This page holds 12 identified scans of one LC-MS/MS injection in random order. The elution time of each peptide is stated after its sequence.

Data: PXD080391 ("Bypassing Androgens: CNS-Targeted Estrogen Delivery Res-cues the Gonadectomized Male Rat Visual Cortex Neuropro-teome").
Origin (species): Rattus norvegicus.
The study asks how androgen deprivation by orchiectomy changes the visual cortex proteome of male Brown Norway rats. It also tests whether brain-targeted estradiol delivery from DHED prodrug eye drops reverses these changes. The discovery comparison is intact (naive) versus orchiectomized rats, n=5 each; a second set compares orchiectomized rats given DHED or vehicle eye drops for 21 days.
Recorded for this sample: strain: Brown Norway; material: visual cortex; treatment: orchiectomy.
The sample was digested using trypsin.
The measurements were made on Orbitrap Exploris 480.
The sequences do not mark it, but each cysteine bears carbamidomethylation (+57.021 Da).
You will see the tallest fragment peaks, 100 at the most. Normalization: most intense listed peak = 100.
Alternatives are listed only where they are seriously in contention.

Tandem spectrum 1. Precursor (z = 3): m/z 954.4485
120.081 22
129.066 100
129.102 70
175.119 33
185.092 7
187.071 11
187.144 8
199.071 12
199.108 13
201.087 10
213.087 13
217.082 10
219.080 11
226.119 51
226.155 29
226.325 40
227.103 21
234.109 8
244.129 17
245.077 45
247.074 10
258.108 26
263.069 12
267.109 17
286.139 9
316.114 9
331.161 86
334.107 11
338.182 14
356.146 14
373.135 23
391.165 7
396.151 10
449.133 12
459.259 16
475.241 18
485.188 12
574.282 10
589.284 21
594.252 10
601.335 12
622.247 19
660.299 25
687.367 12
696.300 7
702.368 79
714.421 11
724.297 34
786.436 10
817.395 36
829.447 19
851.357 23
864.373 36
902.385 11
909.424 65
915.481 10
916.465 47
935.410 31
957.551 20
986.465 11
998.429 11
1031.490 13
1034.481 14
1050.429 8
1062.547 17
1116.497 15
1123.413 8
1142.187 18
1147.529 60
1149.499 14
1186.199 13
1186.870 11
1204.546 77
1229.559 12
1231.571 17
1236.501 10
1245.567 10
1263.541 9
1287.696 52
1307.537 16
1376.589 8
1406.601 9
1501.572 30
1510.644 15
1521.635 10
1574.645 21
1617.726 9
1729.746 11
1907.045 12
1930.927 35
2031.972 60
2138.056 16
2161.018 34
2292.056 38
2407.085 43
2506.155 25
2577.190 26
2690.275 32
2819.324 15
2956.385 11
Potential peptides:
  GEM(ox)DKFPTFNFEDPKFEVLDKPQS, 99%
Peak annotations: {"y2": 234.109, "y3": 331.161, "y4": 459.259, "y5": 574.282, "y6": 687.367, "y7": 786.436, "y8": 915.481, "y9": 1062.547, "y11": 1287.696, "y18": 2138.056, "b2": 187.071, "b3": 334.107, "b4": 449.133, "b6": 724.297, "b13": 1574.645, "y2-NH3": 217.082, "b6-CH4SO": 660.299, "b13-CH4SO": 1510.644, "a6": 696.300, "immonium F": 120.081}
Elution time: 78.6 minutes

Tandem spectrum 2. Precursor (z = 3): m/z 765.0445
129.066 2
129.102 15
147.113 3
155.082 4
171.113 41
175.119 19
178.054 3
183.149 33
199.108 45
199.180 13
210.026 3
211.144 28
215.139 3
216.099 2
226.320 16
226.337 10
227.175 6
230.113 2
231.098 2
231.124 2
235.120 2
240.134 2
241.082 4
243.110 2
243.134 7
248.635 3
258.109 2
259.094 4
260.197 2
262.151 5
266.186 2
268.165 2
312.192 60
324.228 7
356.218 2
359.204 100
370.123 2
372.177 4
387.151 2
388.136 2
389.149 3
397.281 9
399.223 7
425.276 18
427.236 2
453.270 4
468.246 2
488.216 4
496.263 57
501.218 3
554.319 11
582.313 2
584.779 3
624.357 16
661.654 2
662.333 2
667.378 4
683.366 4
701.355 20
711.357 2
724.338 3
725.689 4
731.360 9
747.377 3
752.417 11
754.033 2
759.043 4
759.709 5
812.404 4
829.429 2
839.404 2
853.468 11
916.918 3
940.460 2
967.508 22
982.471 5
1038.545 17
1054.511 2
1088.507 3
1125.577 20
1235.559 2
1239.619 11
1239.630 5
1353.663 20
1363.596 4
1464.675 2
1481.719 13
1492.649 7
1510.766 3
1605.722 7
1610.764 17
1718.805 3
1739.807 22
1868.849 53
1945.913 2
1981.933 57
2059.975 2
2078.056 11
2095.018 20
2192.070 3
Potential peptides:
  TPIIEEEQNNSANTQKHPSR, 99%
Peak annotations: {"y1": 175.119, "y2": 262.151, "y3": 359.204, "y4": 496.263, "y4++": 248.635, "y5": 624.357, "y6": 752.417, "y7": 853.468, "y7++": 427.236, "y8": 967.508, "y9": 1038.545, "y10": 1125.577, "y11": 1239.619, "y12": 1353.663, "y13": 1481.719, "y14": 1610.764, "y15": 1739.807, "y16": 1868.849, "y17": 1981.933, "y18": 2095.018, "y19": 2192.070, "y19+++": 731.360, "b2": 199.108, "b3": 312.192, "b4": 425.276, "b5": 554.319, "b6": 683.366, "b7": 812.404, "b8": 940.460, "b9": 1054.511, "y17-H2O++": 982.471, "a2": 171.113, "a4": 397.281, "precursor-H2O+++": 759.043, "PI-CO internal": 183.149, "II-CO internal": 199.180, "PI internal": 211.144, "IE-CO internal": 215.139, "NT internal": 216.099, "II internal": 227.175, "TQ internal": 230.113, "EE-CO internal": 231.098, "HP internal": 235.120, "EE-H2O internal": 241.082, "QN internal": 243.110, "IE internal": 243.134, "EQ internal": 258.109, "EE internal": 259.094, "PII internal": 324.228, "IIE internal": 356.218, "EEE-H2O internal": 370.123, "IEE internal": 372.177, "EEQ internal": 387.151, "EEE internal": 388.136, "PIIE internal": 453.270, "IEEE internal": 501.218, "PIIEE internal": 582.313, "PIIEEE internal": 711.357}
Elution time: 27.4 minutes

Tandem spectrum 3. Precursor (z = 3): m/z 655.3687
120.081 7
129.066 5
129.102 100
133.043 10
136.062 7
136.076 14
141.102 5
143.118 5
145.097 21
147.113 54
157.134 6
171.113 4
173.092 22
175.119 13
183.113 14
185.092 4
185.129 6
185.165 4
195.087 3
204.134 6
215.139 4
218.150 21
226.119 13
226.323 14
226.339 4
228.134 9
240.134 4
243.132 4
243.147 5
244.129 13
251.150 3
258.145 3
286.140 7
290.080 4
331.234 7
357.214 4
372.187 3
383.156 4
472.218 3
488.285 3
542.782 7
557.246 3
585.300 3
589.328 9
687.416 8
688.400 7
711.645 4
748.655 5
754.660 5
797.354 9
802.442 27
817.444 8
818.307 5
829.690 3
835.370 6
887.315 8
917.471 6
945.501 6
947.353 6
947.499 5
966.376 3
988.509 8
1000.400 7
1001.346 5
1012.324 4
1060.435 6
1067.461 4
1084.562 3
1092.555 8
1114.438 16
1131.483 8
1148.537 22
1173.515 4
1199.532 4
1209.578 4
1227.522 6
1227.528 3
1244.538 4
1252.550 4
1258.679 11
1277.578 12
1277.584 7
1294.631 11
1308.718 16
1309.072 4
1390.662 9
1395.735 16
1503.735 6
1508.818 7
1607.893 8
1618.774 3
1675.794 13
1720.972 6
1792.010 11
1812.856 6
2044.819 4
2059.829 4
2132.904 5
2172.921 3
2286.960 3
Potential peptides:
  TAALVLHGQKQEVTALER, 99%
Peak annotations: {"y1": 175.119, "y4": 488.285, "y5": 589.328, "y6": 688.400, "y7": 817.444, "y8": 945.501, "y11": 1258.679, "y12": 1395.735, "y13": 1508.818, "y14": 1607.893, "y15": 1720.972, "y16": 1792.010, "b2": 173.092, "b3": 244.129, "b4": 357.214, "b3-H2O": 226.119, "a2": 145.097}
Looks chimeric with: INKECCHGDLLECADDRAELAK [z=4] - y1 147.113, y2 218.150, b2 228.134, y3 331.234, y6 687.416, y7 802.442, y8 917.471, y9 988.509, b9 1114.438, y10 1148.537, b10 1227.528, y11 1277.578, y12 1390.662, y14 1618.774, y15 1675.794, y16 1812.856, b19 2286.960
Elution time: 42.5 minutes

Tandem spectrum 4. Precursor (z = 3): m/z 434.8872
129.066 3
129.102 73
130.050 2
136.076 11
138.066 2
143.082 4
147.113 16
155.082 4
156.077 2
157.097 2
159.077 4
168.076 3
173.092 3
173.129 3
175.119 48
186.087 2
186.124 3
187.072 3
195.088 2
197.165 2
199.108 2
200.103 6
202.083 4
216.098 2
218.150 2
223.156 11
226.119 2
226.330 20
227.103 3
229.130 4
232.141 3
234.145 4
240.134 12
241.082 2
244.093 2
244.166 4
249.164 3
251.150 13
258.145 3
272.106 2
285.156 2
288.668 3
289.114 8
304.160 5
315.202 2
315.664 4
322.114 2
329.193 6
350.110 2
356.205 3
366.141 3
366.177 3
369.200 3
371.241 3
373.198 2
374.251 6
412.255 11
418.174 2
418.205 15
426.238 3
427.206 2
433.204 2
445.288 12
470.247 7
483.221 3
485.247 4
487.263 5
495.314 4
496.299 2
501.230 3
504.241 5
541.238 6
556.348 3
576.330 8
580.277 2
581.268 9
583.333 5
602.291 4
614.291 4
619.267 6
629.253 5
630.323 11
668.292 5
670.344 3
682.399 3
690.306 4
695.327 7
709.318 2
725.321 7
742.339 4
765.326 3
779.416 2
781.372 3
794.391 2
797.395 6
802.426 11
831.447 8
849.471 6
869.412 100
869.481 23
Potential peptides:
  EKNEPEMAAKR, 99%
Peak annotations: {"y1": 175.119, "y3": 374.251, "y4": 445.288, "y5": 576.330, "y5++": 288.668, "y7": 802.426, "b2": 258.145, "b4": 501.230, "b2-H2O": 240.134, "b4-H2O": 483.221, "b5-H2O": 580.277, "b6-H2O": 709.318}
Looks chimeric with: RAQEEADAEER [z=3] - y2 304.160, b3 356.205, y3 433.204, b4 485.247, y4 504.241, b5 614.291, y5 619.267, y6 690.306
Elution time: 12.8 minutes

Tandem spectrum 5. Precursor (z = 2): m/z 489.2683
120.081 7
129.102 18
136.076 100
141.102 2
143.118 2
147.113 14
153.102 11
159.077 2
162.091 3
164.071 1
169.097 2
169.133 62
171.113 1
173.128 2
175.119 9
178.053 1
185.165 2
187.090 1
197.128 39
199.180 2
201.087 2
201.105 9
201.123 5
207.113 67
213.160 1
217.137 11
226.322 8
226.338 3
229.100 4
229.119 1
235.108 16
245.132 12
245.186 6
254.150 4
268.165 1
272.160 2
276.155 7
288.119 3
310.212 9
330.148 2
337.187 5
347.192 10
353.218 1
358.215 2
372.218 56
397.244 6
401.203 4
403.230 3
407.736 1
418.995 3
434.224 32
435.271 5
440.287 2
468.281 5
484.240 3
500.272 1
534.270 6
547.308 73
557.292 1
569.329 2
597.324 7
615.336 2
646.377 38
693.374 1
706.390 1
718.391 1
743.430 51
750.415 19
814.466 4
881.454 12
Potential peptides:
  MISVLGTEK, 98%
Peak annotations: {"y1": 147.113, "y2": 276.155, "y4": 434.224, "y5": 547.308, "y6": 646.377, "b2": 245.132, "y1-H2O": 129.102, "a2": 217.137, "LGT-H2O internal": 254.150, "LGT internal": 272.160, "GTE internal": 288.119, "LGTE internal": 401.203}
Elution time: 72.4 minutes

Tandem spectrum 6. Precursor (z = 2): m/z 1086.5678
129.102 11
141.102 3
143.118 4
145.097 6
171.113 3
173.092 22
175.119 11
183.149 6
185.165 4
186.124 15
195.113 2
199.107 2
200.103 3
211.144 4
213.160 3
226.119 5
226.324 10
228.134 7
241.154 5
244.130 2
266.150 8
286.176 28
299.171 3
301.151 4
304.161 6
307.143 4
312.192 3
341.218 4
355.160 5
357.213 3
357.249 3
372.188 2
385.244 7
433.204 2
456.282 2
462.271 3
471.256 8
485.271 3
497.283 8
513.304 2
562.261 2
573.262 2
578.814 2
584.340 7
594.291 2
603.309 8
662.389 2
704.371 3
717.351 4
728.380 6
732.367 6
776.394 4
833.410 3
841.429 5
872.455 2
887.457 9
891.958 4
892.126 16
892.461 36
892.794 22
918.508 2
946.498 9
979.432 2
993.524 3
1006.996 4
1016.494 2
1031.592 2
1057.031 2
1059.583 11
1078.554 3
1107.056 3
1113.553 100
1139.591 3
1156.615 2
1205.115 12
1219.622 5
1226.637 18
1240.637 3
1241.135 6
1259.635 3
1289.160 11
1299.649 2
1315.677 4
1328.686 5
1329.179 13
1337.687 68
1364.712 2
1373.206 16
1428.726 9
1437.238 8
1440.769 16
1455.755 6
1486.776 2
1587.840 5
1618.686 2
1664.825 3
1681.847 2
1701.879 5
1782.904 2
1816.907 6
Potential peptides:
  AVGKDNFTLIPEGINGIEER, 99%
Peak annotations: {"y1": 175.119, "y2": 304.161, "y3": 433.204, "y5": 603.309, "y6": 717.351, "y8": 887.457, "y9": 1016.494, "y10": 1113.553, "y11": 1226.637, "y13": 1440.769, "y14": 1587.840, "y15": 1701.879, "y16": 1816.907, "b2": 171.113, "b3": 228.134, "b5": 471.256, "b7": 732.367, "b8": 833.410, "b9": 946.498, "b10": 1059.583, "a2": 143.118, "a7": 704.371, "a9": 918.508, "a10": 1031.592, "GKD internal": 301.151}
Looks chimeric with: TALVQAPPAPVTVTETPEPAMPSGVYRPPGAR [z=3] - b2 173.092, b3 286.176, b4 385.244, y5 497.283, b5 513.304, b6 584.340, y11 1156.615, y14 1455.755, y16 1681.847, y17 1782.904
Elution time: 72.3 minutes

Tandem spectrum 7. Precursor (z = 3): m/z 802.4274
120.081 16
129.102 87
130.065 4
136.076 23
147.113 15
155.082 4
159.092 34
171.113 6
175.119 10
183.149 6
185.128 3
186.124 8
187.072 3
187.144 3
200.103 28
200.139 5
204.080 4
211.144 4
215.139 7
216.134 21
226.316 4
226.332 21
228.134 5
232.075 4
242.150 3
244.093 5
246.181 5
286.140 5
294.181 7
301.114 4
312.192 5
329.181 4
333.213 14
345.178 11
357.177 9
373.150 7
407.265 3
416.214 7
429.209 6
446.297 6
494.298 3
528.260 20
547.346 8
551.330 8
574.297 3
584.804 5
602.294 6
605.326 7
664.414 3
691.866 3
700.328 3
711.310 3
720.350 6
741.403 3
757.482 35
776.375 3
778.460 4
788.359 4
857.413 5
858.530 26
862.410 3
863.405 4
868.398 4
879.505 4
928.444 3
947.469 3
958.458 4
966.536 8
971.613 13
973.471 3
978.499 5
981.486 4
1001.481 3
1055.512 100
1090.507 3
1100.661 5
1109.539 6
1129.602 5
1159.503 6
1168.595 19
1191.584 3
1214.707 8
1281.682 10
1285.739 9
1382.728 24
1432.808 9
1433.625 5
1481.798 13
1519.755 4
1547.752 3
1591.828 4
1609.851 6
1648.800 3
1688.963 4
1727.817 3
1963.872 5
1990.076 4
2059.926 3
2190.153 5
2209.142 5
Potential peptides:
  SKEAWDAGKFANEITPITISVK, 99%
Peak annotations: {"y1": 147.113, "y2": 246.181, "y3": 333.213, "y4": 446.297, "y5": 547.346, "y7": 757.482, "y8": 858.530, "y9": 971.613, "y10": 1100.661, "y11": 1214.707, "y12": 1285.739, "y13": 1432.808, "y16": 1688.963, "y18": 1990.076, "y20": 2190.153, "b2": 216.134, "b3": 345.178, "b4": 416.214, "b5": 602.294, "b7": 788.359, "b9": 973.471, "b11": 1191.584, "b14": 1547.752, "b15": 1648.800, "y1-H2O": 129.102, "y4-NH3++": 215.139, "a5": 574.297, "a14": 1519.755, "DAG internal": 244.093, "ITP-H2O internal": 294.181, "ITP internal": 312.192, "KEA internal": 329.181, "NEI internal": 357.177, "AWD internal": 373.150, "immonium F": 120.081, "immonium W": 159.092}
Looks chimeric with: AQWGENLQVTLIPTHDTEVTR [z=3] - y1 175.119, b2 200.103, y5 605.326, y6 720.350, y7 857.413, y8 958.458, y9 1055.512, y10 1168.595, y11 1281.682, y12 1382.728, y13 1481.798, y14 1609.851, y19 2209.142
Elution time: 72.2 minutes

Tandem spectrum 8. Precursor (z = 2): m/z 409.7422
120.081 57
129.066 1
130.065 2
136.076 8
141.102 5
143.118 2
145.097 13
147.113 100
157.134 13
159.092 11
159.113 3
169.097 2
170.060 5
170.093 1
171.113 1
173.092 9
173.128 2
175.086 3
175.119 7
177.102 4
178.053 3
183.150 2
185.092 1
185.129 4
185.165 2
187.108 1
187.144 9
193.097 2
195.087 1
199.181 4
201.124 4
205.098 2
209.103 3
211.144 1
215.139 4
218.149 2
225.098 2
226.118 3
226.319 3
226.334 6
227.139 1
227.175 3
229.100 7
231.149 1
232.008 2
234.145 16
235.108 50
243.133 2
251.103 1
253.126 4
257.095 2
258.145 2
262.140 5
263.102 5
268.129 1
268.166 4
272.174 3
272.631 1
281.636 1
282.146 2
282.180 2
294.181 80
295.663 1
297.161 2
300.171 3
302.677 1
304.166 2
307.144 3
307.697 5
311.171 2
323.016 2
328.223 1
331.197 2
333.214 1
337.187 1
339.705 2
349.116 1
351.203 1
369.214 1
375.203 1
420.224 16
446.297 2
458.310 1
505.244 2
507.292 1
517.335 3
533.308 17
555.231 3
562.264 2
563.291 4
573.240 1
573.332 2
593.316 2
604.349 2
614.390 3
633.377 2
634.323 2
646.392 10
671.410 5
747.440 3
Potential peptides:
  ATILWSK, 98%
Peak annotations: {"y1": 147.113, "y2": 234.145, "y3": 420.224, "y4": 533.308, "y5": 646.392, "y6": 747.440, "b2": 173.092, "b3-H2O": 268.166, "a2": 145.097, "TIL internal": 328.223, "immonium W": 159.092}
Elution time: 44.2 minutes

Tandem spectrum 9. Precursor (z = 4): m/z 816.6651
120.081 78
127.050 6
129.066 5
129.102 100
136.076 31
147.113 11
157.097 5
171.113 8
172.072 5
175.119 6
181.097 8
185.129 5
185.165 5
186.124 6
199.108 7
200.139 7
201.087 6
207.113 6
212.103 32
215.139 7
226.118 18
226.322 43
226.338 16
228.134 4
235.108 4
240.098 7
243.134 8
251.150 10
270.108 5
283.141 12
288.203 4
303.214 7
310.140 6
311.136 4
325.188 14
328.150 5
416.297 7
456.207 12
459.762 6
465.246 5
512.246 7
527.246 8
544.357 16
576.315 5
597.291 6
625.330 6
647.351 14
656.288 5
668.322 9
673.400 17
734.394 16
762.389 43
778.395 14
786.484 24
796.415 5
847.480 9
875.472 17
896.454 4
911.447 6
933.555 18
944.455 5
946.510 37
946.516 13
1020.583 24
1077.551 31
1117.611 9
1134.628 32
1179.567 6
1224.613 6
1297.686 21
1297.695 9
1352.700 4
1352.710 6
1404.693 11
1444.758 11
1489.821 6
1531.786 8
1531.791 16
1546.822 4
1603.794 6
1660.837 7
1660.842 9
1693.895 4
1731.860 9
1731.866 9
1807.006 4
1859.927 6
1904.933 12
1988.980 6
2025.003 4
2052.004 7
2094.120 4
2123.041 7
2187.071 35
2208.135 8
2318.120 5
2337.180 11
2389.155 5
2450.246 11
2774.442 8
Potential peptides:
  GNKPDLHLAMPTEQAESFYNSFLEQLRK, 90%
Peak annotations: {"y1": 147.113, "y2": 303.214, "y3": 416.297, "y4": 544.357, "y5": 673.400, "y6": 786.484, "y7": 933.555, "y8": 1020.583, "y9": 1134.628, "y10": 1297.686, "y11": 1444.758, "y12": 1531.791, "y13": 1660.837, "y14": 1731.866, "y15": 1859.927, "y16": 1988.980, "y18": 2187.071, "y19": 2318.120, "y20": 2389.155, "b2": 172.072, "b5": 512.246, "b6": 625.330, "b7": 762.389, "b8": 875.472, "b9": 946.510, "b10": 1077.551, "b13": 1404.693, "b15": 1603.794, "y1-H2O": 129.102, "y3-NH3++": 200.139, "b3-NH3": 283.141, "b9-NH3++": 465.246, "a7": 734.394, "a8": 847.480, "PT-CO internal": 171.113, "PT-H2O internal": 181.097, "LA internal": 185.129, "PT internal": 199.108, "AE internal": 201.087, "SF-CO internal": 207.113, "LE-CO internal": 215.139, "SF internal": 235.108, "LE internal": 243.134, "LH internal": 251.150, "PTE-H2O internal": 310.140, "FY internal": 311.136, "PTE internal": 328.150, "PTEQ internal": 456.207, "PTEQA internal": 527.246, "PDLHL internal": 576.315, "PDLHLA internal": 647.351, "PTEQAE internal": 656.288, "immonium F": 120.081, "immonium Y": 136.076}
Elution time: 93.2 minutes

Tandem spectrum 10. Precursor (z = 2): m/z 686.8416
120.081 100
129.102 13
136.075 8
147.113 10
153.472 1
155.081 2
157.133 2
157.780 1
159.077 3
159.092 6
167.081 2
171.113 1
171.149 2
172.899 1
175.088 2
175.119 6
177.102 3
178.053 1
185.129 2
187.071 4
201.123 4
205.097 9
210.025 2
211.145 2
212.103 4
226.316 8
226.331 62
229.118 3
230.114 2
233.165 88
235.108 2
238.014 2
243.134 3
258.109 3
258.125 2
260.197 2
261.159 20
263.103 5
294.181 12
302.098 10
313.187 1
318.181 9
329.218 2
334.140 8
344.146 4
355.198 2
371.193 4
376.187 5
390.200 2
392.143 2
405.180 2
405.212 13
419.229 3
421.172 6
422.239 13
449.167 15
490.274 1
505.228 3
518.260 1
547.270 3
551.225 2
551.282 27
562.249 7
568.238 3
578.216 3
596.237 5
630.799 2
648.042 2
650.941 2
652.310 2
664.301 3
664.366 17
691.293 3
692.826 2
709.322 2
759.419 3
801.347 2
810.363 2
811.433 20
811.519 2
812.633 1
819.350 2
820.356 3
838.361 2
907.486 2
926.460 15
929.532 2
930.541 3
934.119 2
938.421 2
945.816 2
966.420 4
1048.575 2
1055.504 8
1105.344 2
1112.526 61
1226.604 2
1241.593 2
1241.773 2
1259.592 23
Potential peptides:
  IFGEDFIEQFK, 99%
Peak annotations: {"y1": 147.113, "y2": 294.181, "y3": 422.239, "y4": 551.282, "y5": 664.366, "y6": 811.433, "y7": 926.460, "y8": 1055.504, "y9": 1112.526, "y10": 1259.592, "b2": 261.159, "b3": 318.181, "b5": 562.249, "b6": 709.322, "y1-H2O": 129.102, "y3-NH3": 405.212, "y10-H2O": 1241.593, "a2": 233.165, "GE-CO internal": 159.077, "FG-CO internal": 177.102, "GE internal": 187.071, "FG internal": 205.097, "EQ-CO internal": 230.114, "DF-CO internal": 235.108, "IE internal": 243.134, "EQ internal": 258.109, "DF internal": 263.103, "GED internal": 302.098, "FGE internal": 334.140, "IEQ internal": 371.193, "DFI internal": 376.187, "FIE internal": 390.200, "EDF internal": 392.143, "FGED internal": 449.167, "EDFI internal": 505.228, "FIEQ internal": 518.260, "immonium F": 120.081}
Elution time: 89.3 minutes

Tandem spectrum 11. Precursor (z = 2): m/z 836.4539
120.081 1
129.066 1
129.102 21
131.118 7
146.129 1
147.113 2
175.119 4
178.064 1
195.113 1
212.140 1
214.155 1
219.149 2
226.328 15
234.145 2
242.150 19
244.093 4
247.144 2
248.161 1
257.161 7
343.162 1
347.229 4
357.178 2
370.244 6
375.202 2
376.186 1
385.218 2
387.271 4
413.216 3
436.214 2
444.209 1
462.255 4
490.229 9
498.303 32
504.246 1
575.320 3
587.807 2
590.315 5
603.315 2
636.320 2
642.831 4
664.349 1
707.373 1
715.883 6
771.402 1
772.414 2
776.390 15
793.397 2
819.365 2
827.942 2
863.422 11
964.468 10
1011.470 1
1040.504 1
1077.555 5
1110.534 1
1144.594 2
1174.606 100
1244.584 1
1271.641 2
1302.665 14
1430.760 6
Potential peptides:
  LQKQPLTSPGSVSSSR, 99%
Peak annotations: {"y1": 175.119, "y4": 436.214, "y8": 776.390, "y9": 863.422, "y10": 964.468, "y11": 1077.555, "y12": 1174.606, "y12++": 587.807, "y13": 1302.665, "y14": 1430.760, "y14++": 715.883, "b2": 242.150, "b3": 370.244, "b4": 498.303, "y13-H2O++": 642.831, "y14-NH3++": 707.373, "y15-NH3++": 771.402, "a2": 214.155, "precursor-NH3++": 827.942, "QK internal": 257.161, "TSPG internal": 343.162, "QKQ internal": 385.218}
Elution time: 30.1 minutes

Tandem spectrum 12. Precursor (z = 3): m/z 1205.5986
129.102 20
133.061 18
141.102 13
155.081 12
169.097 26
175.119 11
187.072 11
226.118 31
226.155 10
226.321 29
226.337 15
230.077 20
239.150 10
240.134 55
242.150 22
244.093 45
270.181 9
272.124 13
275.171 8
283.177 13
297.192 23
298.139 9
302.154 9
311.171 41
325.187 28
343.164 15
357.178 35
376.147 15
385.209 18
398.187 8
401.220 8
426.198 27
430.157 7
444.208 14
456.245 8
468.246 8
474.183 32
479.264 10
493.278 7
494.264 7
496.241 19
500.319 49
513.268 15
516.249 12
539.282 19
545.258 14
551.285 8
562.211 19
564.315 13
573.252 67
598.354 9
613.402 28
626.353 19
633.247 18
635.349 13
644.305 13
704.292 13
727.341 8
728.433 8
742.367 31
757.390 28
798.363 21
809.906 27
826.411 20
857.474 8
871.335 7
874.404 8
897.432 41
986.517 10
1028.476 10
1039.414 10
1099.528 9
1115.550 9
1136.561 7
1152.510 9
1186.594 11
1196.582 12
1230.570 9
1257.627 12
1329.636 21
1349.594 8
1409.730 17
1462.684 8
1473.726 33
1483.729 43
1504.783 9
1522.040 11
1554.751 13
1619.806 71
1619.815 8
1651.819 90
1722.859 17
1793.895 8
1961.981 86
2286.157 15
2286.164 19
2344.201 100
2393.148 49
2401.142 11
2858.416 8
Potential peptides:
  IQDVGLMPMGGMVPGAVPAAAPAPEAAEEEDLPKQK, 99%
Peak annotations: {"y2": 275.171, "y4": 500.319, "y5": 613.402, "y6": 728.433, "y7": 857.474, "y8": 986.517, "y9": 1115.550, "y10": 1186.594, "y11": 1257.627, "y13++": 742.367, "y15": 1651.819, "y15++": 826.411, "y16": 1722.859, "y17": 1793.895, "y19": 1961.981, "y23": 2286.164, "y29": 2858.416, "b2": 242.150, "b3": 357.178, "b4": 456.245, "b5": 513.268, "b6": 626.353, "b7": 757.390, "b11": 1099.528, "b12": 1230.570, "b13": 1329.636, "b15": 1483.729, "b16": 1554.751, "y1-H2O": 129.102, "b5-NH3": 496.241, "a6": 598.354, "PGA internal": 226.118, "PAA internal": 240.134, "VGL internal": 270.181, "DVG internal": 272.124, "APE internal": 298.139, "GLM internal": 302.154, "PAAA internal": 311.171, "VPGA internal": 325.187, "DVGL internal": 385.209, "VGLM internal": 401.220, "PMGGM internal": 474.183, "PAAAPA internal": 479.264, "PGAVPA internal": 493.278, "PMGGMV internal": 573.252}
Looks chimeric with: DNLTLWTSDTQGDEAEAGEGGEN [z=2] - y1 133.061, b2 230.077, b3 343.164, y4 376.147, b4 444.208, y6 562.211, y7 633.247
Elution time: 80.7 minutes